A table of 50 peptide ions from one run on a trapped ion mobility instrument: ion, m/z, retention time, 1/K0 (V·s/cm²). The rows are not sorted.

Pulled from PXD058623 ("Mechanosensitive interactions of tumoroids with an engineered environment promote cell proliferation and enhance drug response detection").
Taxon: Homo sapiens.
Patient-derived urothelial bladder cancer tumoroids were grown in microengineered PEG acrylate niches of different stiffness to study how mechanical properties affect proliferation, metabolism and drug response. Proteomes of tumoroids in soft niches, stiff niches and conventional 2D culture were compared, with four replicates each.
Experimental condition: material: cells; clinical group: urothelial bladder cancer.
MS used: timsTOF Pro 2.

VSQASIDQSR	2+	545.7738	8.2	0.827
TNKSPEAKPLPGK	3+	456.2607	6.1	0.797
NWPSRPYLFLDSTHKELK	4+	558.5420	28.9	0.774
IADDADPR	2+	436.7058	7.1	0.756
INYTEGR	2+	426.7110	9.1	0.758
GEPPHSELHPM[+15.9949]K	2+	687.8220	6.3	0.927
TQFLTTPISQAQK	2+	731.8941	25.4	0.973
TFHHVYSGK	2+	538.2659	6.2	0.827
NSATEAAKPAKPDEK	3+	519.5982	5.3	0.783
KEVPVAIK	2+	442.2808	10.4	0.793
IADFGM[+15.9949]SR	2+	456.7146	32.2	0.758
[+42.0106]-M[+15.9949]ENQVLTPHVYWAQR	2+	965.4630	31.8	1.123
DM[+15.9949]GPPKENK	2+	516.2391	4.6	0.787
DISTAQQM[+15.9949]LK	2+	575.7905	13.9	0.879
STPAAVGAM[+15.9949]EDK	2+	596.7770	8.2	0.870
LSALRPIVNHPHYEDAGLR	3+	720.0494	19.5	0.967
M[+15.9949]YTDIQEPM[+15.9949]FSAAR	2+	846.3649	23.9	1.030
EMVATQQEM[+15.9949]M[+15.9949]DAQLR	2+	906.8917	15.6	1.059
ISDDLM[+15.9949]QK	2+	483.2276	10.0	0.783
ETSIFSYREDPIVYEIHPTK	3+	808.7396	32.0	0.990
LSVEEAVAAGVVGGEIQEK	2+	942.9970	35.0	1.227
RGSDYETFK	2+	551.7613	10.0	0.826
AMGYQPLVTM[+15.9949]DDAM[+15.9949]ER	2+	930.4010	23.2	1.071
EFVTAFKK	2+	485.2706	16.4	0.788
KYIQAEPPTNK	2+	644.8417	9.3	0.907
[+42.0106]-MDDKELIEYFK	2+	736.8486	37.9	1.007
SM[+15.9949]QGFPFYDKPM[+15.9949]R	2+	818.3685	21.9	1.007
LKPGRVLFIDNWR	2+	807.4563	31.0	1.041
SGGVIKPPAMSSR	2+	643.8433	14.3	0.939
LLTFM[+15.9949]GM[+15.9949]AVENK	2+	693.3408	24.0	0.955
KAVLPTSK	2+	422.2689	7.6	0.761
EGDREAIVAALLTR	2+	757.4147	33.7	0.999
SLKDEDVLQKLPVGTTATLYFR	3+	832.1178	35.1	1.085
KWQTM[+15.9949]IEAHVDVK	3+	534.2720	18.0	0.782
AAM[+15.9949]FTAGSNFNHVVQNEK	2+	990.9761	19.3	1.187
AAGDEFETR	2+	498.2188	10.8	0.782
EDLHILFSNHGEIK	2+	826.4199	26.8	1.058
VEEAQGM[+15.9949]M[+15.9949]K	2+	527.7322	4.8	0.802
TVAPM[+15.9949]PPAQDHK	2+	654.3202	7.8	0.914
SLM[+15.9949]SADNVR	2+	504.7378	8.7	0.798
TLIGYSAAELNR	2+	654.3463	26.5	0.932
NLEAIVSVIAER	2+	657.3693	39.6	0.972
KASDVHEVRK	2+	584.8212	4.7	0.852
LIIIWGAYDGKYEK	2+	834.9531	35.7	1.092
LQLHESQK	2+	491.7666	7.0	0.817
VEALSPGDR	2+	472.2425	10.9	0.772
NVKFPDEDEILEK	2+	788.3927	26.7	1.012
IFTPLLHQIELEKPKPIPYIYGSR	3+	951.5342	35.2	1.083
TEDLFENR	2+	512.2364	18.7	0.820
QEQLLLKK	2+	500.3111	12.5	0.814